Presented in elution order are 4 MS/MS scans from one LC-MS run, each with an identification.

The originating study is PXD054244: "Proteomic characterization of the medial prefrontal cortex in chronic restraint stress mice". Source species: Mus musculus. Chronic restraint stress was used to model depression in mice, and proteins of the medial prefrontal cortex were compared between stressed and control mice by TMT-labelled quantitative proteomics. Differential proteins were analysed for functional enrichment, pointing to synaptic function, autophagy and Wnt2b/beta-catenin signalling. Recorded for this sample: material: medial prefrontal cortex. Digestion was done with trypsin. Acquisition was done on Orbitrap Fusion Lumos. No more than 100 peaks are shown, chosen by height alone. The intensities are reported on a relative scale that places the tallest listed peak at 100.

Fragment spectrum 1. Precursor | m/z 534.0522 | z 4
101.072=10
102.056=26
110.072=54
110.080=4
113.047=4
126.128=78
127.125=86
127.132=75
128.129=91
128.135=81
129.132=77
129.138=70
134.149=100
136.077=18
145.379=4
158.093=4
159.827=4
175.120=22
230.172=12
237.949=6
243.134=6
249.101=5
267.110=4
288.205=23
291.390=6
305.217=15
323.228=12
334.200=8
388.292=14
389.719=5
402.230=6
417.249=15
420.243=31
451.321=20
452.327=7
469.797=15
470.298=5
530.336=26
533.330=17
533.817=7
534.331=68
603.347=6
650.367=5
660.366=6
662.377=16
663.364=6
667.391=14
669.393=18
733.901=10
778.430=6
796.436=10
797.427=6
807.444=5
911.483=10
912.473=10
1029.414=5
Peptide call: (tmtpro)-DLEQK(tmtpro)DEHLELR
Confidence: 0.99
Lower-ranked matches: none
Calculated mass: 2132.1723 Da | Explained intensity: 78% | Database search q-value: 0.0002 | Source protein: Microtubule-associated protein 1A (Map1a, Q9QYR6)
Ion assignments:
  134.149 reporter
  128.129 reporter
  127.125 reporter
  128.135 reporter
  126.128 reporter
  129.132 reporter
  127.132 reporter
  129.138 reporter
  110.072 imm(H)
  420.243 b1
  102.056 imm(E)
  530.336 y4
  288.205 y2
  175.120 y1
  669.393 b6²⁺
  662.377 b3
  417.249 y3
  305.217 intact tag
  667.391 y5
  733.901 b7²⁺
  101.072 imm(Q)
  796.436 y6
  334.200 y5²⁺
  778.430 y6-H2O
  243.134 int LE
  650.367 y5-NH3
  389.719 y6-H2O²⁺
  249.101 int EH-H2O
  267.110 int EH
  158.093 y1-NH3

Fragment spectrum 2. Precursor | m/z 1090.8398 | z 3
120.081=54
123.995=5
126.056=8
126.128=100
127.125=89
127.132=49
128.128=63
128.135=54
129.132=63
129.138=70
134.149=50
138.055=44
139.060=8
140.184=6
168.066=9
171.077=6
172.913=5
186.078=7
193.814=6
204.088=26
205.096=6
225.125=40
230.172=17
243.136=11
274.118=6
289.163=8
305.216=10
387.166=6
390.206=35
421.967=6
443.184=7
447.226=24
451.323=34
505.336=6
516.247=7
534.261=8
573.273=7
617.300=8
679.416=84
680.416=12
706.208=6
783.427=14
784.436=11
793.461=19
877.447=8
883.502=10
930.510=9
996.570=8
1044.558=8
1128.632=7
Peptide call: (ac)-SLFGSTSGFGTGGTSMFGSTTTDNHNPMK(tmtpro)
Confidence: 0.90
Lower-ranked matches: none
Calculated mass: 3269.4930 Da | Explained intensity: 78% | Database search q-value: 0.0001
Ion assignments:
  126.128 reporter
  127.125 reporter
  679.416 y3
  129.138 reporter
  129.132 reporter
  128.128 reporter
  128.135 reporter
  120.081 imm(F)
  134.149 reporter
  127.132 reporter
  225.125 b2-H2O
  390.206 b3
  451.323 y1
  447.226 b4
  793.461 y4
  680.416 y3 isotope
  243.136 b2
  305.216 intact tag
  930.510 y5
  1044.558 y6
  534.261 b5
  877.447 y13²⁺
  617.300 b6-H2O
  516.247 b5-H2O

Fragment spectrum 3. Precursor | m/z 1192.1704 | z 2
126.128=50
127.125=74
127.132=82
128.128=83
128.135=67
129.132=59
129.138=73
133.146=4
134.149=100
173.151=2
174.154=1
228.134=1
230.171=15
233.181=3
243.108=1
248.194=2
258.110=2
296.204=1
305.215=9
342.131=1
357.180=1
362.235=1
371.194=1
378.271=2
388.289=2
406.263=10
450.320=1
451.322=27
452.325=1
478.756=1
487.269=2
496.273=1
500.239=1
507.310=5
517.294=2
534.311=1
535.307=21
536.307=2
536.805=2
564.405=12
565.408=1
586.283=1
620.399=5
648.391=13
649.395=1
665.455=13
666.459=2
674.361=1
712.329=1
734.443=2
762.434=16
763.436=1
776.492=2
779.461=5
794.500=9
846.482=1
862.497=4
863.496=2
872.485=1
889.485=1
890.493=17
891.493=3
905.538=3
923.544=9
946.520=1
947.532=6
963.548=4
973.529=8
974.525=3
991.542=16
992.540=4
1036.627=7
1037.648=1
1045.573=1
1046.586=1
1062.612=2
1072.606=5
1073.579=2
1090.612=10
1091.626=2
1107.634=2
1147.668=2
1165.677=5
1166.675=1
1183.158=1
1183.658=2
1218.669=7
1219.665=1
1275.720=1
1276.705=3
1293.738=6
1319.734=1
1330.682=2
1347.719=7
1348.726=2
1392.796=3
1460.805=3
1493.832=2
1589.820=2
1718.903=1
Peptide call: (tmtpro)-TELNQTVQELEETLK(tmtpro)
Confidence: 0.99
Lower-ranked matches: none
Calculated mass: 2382.3139 Da | Explained intensity: 93% | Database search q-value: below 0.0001 | Source protein: Homer protein homolog 1 (Homer1, Q9Z2Y3)
Ion assignments:
  134.149 reporter
  128.128 reporter
  127.132 reporter
  127.125 reporter
  129.138 reporter
  128.135 reporter
  129.132 reporter
  126.128 reporter
  451.322 y1
  535.307 b2
  890.493 b5
  991.542 b6
  762.434 b4
  665.455 y3
  648.391 b3
  564.405 y2
  406.263 b1
  1090.612 b7
  923.544 y5
  794.500 y4
  305.215 intact tag
  973.529 b6-H2O
  1036.627 y6
  1218.669 b8
  1347.719 b9
  1293.738 y8
  1072.606 b7-H2O
  1165.677 y7
  620.399 a3
  507.310 a2
  133.146 reporter
  862.497 a5
  963.548 a6
  992.540 b6 isotope
  1460.805 b10
  1392.796 y9
  974.525 b6-H2O isotope
  891.493 b5 isotope
  1276.705 y8-NH3
  905.538 y5-H2O
  378.271 a1
  776.492 y4-H2O
  1348.726 b9 isotope
  258.110 int QE
  1073.579 b7-NH3
  734.443 a4
  1062.612 a7
  666.459 y3 isotope
  536.307 b2 isotope
  1493.832 y10
  863.496 a5 isotope
  1183.658 precursor-NH3²⁺
  1147.668 y7-H2O
  1330.682 b9-NH3
  517.294 b2-H2O
  565.408 y2 isotope
  500.239 int QELE
  1275.720 y8-H2O
  763.436 b4 isotope
  1219.665 b8 isotope
  371.194 int QEL
  872.485 b5-H2O
  649.395 b3 isotope
  243.108 int NQ
  452.325 y1 isotope
  1166.675 y7 isotope
  228.134 int LN
  357.180 int ELN
  1183.158 precursor-H2O²⁺

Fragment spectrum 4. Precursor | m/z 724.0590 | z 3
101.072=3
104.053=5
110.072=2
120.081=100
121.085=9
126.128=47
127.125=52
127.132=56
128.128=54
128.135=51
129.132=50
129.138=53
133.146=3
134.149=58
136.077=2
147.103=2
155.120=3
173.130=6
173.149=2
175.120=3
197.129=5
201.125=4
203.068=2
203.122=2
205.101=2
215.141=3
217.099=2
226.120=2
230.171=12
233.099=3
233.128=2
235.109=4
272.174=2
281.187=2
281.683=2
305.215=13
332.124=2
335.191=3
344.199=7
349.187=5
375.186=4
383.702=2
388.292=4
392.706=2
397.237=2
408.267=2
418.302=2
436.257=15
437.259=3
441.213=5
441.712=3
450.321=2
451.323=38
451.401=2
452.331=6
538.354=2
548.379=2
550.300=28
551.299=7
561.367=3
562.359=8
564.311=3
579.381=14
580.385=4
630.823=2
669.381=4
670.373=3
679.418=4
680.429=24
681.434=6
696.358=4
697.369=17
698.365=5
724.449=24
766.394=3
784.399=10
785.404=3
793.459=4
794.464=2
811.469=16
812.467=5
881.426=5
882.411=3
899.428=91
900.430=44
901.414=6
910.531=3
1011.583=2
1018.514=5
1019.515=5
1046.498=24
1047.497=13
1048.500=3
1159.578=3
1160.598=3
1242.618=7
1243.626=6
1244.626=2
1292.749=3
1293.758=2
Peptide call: (tmtpro)-MNFSDFLTVMTQK(tmtpro)
Confidence: 0.99
Lower-ranked matches: none
Calculated mass: 2169.1459 Da | Explained intensity: 86% | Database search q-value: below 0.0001 | Source protein: Centrin-2 (Cetn2, Q9R1K9)
Ion assignments:
  120.081 imm(F)
  899.428 b5
  134.149 reporter
  127.132 reporter
  128.128 reporter
  129.138 reporter
  127.125 reporter
  128.135 reporter
  129.132 reporter
  126.128 reporter
  900.430 b5 isotope
  451.323 y1
  550.300 b2
  1046.498 b6
  680.429 y3
  697.369 b3
  811.469 y4
  436.257 b1
  579.381 y2
  305.215 intact tag
  1047.497 b6 isotope
  784.399 b4
  121.085 imm(F) isotope
  562.359 y2-NH3
  1242.618 b8-H2O
  551.299 b2 isotope
  681.434 y3 isotope
  1243.626 b8-H2O isotope
  173.130 int TV-CO
  812.467 y4 isotope
  197.129 int LT-H2O
  104.053 imm(M)
  881.426 b5-H2O
  201.125 int TV
  235.109 int FS
  793.459 y4-H2O
  580.385 y2 isotope
  215.141 int LT
  101.072 imm(Q)
  785.404 b4 isotope
  1159.578 b7
  1048.500 b6 2nd isotope
  561.367 y2-H2O
  133.146 reporter
  910.531 y5
  766.394 b4-H2O
  437.259 b1 isotope
  233.099 int MT
  281.683 y2-NH3²⁺
  794.464 y4-H2O isotope
  1011.583 y6
  1244.626 b8-H2O 2nd isotope
  203.068 int SD
  205.101 int MT-CO
  397.237 y4-H2O²⁺
  217.099 int FS-H2O